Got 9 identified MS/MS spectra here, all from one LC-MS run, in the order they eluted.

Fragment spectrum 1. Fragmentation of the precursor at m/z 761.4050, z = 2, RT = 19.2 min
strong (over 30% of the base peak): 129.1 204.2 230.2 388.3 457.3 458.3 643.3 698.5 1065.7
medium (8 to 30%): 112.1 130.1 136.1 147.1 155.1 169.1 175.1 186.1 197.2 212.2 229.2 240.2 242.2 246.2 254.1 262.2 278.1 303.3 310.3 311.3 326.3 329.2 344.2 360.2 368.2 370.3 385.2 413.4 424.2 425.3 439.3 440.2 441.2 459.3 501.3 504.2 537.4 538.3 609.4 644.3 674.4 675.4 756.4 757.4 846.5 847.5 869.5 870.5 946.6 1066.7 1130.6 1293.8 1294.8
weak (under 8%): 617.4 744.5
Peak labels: 175.1 y1 +R, 246.2 y2 +A, 360.2 y3 +N, 674.4 y7, 846.5 y9 +GD, 230.2 b2 +TK, 229.2 y2-17, 501.3 y5-17, 212.2 b2-18, 136.1 immonium Y
Proposed peptides:
- TKYALVGDVGGTNAR (90%)

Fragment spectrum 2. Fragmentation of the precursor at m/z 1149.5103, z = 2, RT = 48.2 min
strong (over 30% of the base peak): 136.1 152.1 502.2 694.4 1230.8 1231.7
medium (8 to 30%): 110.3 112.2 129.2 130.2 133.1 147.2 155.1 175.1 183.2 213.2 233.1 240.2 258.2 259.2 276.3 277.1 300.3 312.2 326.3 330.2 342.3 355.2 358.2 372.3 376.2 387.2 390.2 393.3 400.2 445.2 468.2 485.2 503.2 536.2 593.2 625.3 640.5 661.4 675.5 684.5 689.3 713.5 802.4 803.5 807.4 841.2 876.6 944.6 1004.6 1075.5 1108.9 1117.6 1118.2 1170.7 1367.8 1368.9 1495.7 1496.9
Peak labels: 147.2 y1 +K, 276.3 y2 +E, 694.4 y6, 807.4 y7 +I, 944.6 y8 +H, 1075.5 y9 +M, 1367.8 y11 +EY, 684.5 y11^2, 1495.7 y13 +GA, 112.2 b1 +[-17.0265]-Q, 213.2 b2 +T, 376.2 b3 +Y, 536.2 b4 +C[+57.0215], 129.2 y1-18, 258.2 y2-18, 358.2 b3-18, 593.2 b5 or y5, 110.3 immonium H, 136.1 immonium Y, 1368.9 y11 iso1
Proposed peptides:
- [-17.0265]-QTYC[+57.0215]GPIGAEYMHITSTEEK (99%)

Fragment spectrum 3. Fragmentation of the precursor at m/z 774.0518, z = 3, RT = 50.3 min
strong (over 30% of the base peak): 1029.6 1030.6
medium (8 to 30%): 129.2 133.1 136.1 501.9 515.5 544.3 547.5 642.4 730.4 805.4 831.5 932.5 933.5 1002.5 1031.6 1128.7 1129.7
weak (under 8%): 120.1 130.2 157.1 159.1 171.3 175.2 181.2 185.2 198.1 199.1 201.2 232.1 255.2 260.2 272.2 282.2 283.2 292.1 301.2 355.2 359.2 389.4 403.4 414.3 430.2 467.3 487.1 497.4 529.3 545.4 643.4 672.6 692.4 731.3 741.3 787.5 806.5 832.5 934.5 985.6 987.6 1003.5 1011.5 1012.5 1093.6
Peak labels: 175.2 y1 +R, 272.2 y2 +P, 359.2 y3 +S, 430.2 y4 +A, 544.3 y5 +N, 730.4 y6 +W, 831.5 y7 +T, 932.5 y8 +T, 1029.6 y9 +P, 515.5 y9^2, 1128.7 y10 +V, 301.2 b3 +DGK, 414.3 b4 +I, 529.3 b5 +D, 642.4 b6 +L, 805.4 b7 +Y, 403.4 b7^2, 933.5 b8 +Q, 1093.6 b9 +C[+57.0215], 547.5 b9^2, 157.1 y1-18, 255.2 y2-17, 136.1 immonium Y, 159.1 immonium W, 545.4 y5 iso1, 643.4 b6 iso1, 731.3 y6 iso1, 806.5 b7 iso1, 832.5 y7 iso1, 934.5 b8 iso1, 1030.6 y9 iso1, 1129.7 y10 iso1
Proposed peptides:
- DGKIDLYQC[+57.0215]VVPTTWNASPR (99%)

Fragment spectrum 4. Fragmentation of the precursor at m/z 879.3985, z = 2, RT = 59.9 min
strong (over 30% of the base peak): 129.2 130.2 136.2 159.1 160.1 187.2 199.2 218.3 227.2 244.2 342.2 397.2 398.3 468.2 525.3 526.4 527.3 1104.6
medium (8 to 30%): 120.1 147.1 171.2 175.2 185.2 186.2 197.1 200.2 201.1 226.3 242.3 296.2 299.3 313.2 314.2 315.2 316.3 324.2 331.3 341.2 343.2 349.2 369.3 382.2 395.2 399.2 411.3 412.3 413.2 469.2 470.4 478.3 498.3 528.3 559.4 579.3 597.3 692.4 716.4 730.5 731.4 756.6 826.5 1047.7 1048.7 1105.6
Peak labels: 147.1 y1 +K, 218.3 y2 +A, 349.2 y3 +M, 478.3 y4 +E, 579.3 y5 +T, 692.4 y6 +L, 1104.6 y10, 199.2 b2 +[-17.0265]-QS, 313.2 b3 +N, 129.2 y1-18, 331.3 y3-18, 296.2 b3-17, 171.2 a2, 382.2 a4, 1105.6 y10 iso1
Proposed peptides:
- [-17.0265]-QSNPEDPESVLTEMAK (99%)

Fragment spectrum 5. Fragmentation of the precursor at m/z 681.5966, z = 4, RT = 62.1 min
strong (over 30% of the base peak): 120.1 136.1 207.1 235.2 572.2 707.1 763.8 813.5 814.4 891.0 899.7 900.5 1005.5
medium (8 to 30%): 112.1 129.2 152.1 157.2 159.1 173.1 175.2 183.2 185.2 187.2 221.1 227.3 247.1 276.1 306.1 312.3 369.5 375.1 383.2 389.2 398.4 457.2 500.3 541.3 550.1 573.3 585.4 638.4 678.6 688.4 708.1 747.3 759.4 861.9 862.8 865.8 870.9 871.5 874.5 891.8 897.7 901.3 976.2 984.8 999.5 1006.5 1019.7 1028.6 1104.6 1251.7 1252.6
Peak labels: 175.2 y1 +R, 550.1 y8^2, 585.4 y9^2 +A, 678.6 y10^2 +W, 707.1 y11^2 +G, 763.8 y12^2 +L, 870.9 y14^2 +NT, 899.7 y15^2 +G, 984.8 y17^2 +GL, 457.2 b4, 572.2 b5 +D, 157.2 y1-18, 541.3 y4-17, 897.7 b17-18^2, 129.2 a1, 813.5 b8 or b16^2, 159.1 immonium W, 573.3 b5 iso1
Proposed peptides:
- RDNADPSGLGNTLGWAWAWPLNRR (99%)

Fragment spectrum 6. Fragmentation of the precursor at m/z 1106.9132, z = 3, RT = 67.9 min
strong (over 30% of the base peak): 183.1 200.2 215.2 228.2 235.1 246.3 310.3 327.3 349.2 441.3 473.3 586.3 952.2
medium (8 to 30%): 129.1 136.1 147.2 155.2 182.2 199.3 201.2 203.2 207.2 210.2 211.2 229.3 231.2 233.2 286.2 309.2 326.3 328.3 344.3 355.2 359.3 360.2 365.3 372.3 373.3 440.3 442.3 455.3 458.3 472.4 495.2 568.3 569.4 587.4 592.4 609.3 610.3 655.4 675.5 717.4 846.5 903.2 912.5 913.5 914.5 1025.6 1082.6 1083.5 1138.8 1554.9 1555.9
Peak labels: 147.2 y1 +K, 246.3 y2 +V, 359.3 y3 +I, 472.4 y4 +L, 587.4 y5 +D, 1554.9 y14, 952.2 y17^2 +PHN, 1138.8 y20^2 +LPY, 228.2 b2 +QV, 327.3 b3 +V, 458.3 b4 +M, 129.1 y1-18, 455.3 y4-17, 569.4 y5-18, 210.2 b2-18, 309.2 b3-18, 310.3 b3-17, 440.3 b4-18, 441.3 b4-17, 655.4 b6-17, 913.5 b8-17, 1025.6 b9-18, 200.2 a2, 912.5 b8-18 or y8-17, 136.1 immonium Y, 442.3 b4-17 iso1, 914.5 b8-17 iso1, 1555.9 y14 iso1
Proposed peptides:
- QVVMLTEELLPYPHNPASIEQDQVDLIVK (90%)

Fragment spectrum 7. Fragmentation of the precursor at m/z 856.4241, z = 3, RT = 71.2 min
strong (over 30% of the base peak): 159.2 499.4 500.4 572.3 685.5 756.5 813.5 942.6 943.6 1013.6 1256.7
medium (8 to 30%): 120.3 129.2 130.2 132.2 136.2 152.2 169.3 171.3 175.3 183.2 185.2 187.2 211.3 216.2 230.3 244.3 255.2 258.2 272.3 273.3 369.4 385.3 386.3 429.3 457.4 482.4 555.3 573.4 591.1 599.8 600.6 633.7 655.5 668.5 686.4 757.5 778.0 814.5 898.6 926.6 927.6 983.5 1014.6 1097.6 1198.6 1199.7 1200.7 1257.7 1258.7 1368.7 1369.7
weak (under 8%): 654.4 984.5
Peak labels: 175.3 y1 +R, 499.4 y4 +PLN, 685.5 y5 +W, 756.5 y6 +A, 942.6 y7 +W, 1013.6 y8 +A, 1199.7 y9 +W, 1256.7 y10 +G, 1369.7 y11 +L, 272.3 b2 +RD, 457.4 b4 +NA, 572.3 b5 +D, 926.6 b9, 983.5 b10 +G, 1097.6 b11 +N, 1198.6 b12 +T, 599.8 b12^2, 1368.7 b14 +LG, 778.0 b15^2 +W, 385.3 y3-17, 482.4 y4-17, 668.5 y5-17, 255.2 b2-17, 555.3 b5-17, 591.1 b12-18^2, 129.2 a1, 244.3 a2, 429.3 a4, 813.5 b16^2 or b8, 159.2 immonium W, 500.4 y4 iso1, 573.4 b5 iso1, 686.4 y5 iso1, 757.5 y6 iso1, 927.6 b9 iso1, 943.6 y7 iso1, 984.5 b10 iso1, 1014.6 y8 iso1, 1200.7 y9 iso1, 1257.7 y10 iso1
Proposed peptides:
- RDNADPSGLGNTLGWAWAWPLNR (99%)

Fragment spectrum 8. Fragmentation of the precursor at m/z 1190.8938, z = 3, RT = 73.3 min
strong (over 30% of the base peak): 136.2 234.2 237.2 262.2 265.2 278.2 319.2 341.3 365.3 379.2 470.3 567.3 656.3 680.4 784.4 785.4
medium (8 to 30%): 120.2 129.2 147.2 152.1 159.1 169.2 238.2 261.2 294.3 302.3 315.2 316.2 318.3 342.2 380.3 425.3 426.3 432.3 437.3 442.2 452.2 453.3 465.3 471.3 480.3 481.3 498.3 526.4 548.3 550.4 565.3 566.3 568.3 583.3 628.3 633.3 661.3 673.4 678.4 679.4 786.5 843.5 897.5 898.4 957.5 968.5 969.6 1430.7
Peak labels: 147.2 y1 +K, 294.3 y2 +F, 365.3 y3 +A, 480.3 y4 +D, 567.3 y5 +S, 680.4 y6 +L, 843.5 y7 +Y, 957.5 y8 +N, 265.2 b2 +TY, 379.2 b3 +N, 526.4 b4 +F, 583.3 b5 +G, 129.2 y1-18, 550.4 y5-17, 565.3 b5-18, 566.3 b5-17, 678.4 b6-18, 679.4 b6-17, 237.2 a2, 498.3 a4, 120.2 immonium F, 136.2 immonium Y, 159.1 immonium W, 568.3 y5 iso1
Proposed peptides:
- TYNFGLYPAGDEWQLALSDGETGKNYLSDAFK (90%)

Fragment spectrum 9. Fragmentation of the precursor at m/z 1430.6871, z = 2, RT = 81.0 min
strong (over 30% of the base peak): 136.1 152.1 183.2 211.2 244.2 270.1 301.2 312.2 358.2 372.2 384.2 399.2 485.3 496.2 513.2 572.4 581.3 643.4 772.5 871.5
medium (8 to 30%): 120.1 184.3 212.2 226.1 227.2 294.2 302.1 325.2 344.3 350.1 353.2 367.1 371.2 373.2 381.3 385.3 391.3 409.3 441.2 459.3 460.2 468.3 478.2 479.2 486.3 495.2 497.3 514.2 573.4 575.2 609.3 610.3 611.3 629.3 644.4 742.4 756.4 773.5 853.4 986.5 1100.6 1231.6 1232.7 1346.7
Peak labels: 244.2 y2 +PK, 301.2 y3 +G, 372.2 y4 +A, 485.3 y5 +L, 572.4 y6 +S, 643.4 y7 +A, 772.5 y8 +E, 871.5 y9 +V, 986.5 y10 +D, 1100.6 y11 +N, 1231.6 y12 +M, 1346.7 y13 +D, 212.2 b2 +NP, 384.2 b4 +GD, 513.2 b5 +E, 610.3 b6 +P, 226.1 y2-18, 468.3 y5-17, 367.1 b4-17, 495.2 b5-18, 496.2 b5-17, 853.4 b8-17, 120.1 immonium F, 373.2 y4 iso1, 486.3 y5 iso1, 497.3 b5-17 iso1, 514.2 b5 iso1, 573.4 y6 iso1, 644.4 y7 iso1, 773.5 y8 iso1, 1232.7 y12 iso1
Proposed peptides:
- NPGDEPIFTSTLELDMNDVEASLAGPK (99%)

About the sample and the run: The origin of the sample is Escherichia coli. Cleaved with trypsin. The spectra come from Orbitrap Fusion Lumos, and fragmentation was by HCD. Fragment m/z values are accurate only to about 0.5.